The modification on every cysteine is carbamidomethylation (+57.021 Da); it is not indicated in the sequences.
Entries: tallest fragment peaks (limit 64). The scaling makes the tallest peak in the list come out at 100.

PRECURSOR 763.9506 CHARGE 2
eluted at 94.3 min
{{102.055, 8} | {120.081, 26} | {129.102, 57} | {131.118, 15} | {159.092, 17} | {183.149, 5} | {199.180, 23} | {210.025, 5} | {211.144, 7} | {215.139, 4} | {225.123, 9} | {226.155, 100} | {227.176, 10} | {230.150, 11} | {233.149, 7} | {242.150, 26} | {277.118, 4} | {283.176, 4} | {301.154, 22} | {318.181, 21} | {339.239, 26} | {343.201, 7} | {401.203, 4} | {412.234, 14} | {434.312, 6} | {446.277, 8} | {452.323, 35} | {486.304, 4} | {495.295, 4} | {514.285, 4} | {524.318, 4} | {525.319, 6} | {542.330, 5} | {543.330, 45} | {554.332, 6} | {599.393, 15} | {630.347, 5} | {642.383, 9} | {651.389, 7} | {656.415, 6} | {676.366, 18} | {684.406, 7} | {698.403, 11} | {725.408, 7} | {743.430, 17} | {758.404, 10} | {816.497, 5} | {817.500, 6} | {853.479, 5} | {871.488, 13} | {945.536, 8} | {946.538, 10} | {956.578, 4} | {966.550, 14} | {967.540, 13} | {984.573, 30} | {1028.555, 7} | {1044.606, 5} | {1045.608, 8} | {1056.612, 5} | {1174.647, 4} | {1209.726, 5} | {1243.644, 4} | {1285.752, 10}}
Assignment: IQTKATDILPKWL, 99%
Modified residues: none | Calculated mass: 1525.8868 Da | Error: -0.1 ppm | Matched intensity: 41% | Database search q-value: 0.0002 | Protein's organism: Homo sapiens | Precursor neutral mass: 1525.887 Da | Stretches of unproven order: I1-Q2, T6-D7
Fragment ions:
- 159.092: imm W
- 225.123: b2-NH3
- 242.150: b2
- 318.181: y2
- 339.239: internal LPK
- 343.201: b3
- 401.203: internal ATDI
- 412.234: internal PKW
- 446.277: y3
- 452.323: internal ILPK
- 524.318: b5-H2O
- 525.319: y4-H2O
- 542.330: b5
- 543.330: y4
- 656.415: y5
- 698.403: b12^2
- 758.404: b7
- 853.479: b8-H2O
- 871.488: b8
- 956.578: a9
- 967.540: b9-NH3
- 984.573: b9
- 1056.612: y9
- 1209.726: b11
- 1285.752: y11

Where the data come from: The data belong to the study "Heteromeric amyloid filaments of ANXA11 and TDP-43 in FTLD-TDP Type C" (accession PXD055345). Sample organism: Homo sapiens. The sample: material: prefrontal cortex, sarkosyl-insoluble filament extract; clinical group: FTLD-TDP type C; extract: sarkosyl-insoluble, chymotrypsin digest; fraction: 3. Digest: chymotrypsin. Measured on Q Exactive Plus (HCD).